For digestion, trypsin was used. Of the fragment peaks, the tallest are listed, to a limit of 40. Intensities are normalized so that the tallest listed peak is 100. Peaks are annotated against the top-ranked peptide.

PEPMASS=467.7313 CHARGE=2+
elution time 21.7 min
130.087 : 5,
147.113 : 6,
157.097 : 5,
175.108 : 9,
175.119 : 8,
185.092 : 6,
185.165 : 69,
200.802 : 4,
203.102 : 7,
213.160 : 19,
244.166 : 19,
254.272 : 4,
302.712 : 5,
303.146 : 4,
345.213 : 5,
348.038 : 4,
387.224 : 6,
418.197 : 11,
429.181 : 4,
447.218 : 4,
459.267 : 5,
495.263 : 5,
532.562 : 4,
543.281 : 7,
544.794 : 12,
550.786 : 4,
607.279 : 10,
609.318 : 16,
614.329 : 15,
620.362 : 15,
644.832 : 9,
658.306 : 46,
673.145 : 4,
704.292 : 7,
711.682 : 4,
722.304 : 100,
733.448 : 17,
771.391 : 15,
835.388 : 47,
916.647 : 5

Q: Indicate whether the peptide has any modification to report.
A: Yes, it has oxidation on M4.

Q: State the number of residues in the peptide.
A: It contains 8 residues.

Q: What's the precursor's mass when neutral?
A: It is 933.448 Da, since (m/z − 1.00728) × 2 gives that value.

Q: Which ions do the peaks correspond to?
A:
147.113: y1
244.166: y2
345.213: y3
607.279: y5
722.304: y6
835.388: y7
418.197: y7(2+)
213.160: b2
130.087: y1-17
543.281: y5-64
658.306: y6-64
704.292: y6-18
771.391: y7-64
185.165: a2

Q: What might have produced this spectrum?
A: VLDM(+15.99)DTPK
Assignment confidence: secure

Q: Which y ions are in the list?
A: y1, y2, y3, y5, y6 and y7.

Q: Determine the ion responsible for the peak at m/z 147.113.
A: The peak at m/z 147.113 comes from y1, that is, the last residue (K), charge 1+.